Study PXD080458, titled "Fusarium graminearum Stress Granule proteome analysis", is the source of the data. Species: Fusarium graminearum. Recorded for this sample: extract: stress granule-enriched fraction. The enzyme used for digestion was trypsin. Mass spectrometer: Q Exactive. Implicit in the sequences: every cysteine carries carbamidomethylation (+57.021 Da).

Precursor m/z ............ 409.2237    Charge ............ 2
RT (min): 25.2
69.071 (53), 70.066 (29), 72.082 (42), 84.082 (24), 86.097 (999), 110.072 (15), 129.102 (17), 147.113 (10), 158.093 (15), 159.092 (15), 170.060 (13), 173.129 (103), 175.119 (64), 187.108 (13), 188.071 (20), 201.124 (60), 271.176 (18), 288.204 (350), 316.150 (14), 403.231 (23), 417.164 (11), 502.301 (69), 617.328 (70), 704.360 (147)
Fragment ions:
  175.12 y1
  288.20 y2
  403.23 y3
  502.30 y4
  617.33 y5
  704.36 y6
  201.12 b2
  316.15 b3
  158.09 y1-NH3
  271.18 y2-NH3
  173.13 a2
  417.16 int(SDVD)
  72.08 immonium V
  86.10 immonium L/I
Proposed sequence: ISDVDLR, 0.99
PTMs: none | Molecular formula: C34H60N10O13 | Calculated monoisotopic mass: 816.4341 Da | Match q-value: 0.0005 | From protein: W2 domain-containing protein (FUG_LOCUS465461, A0A2H3HLK7) | Species: Gibberella zeae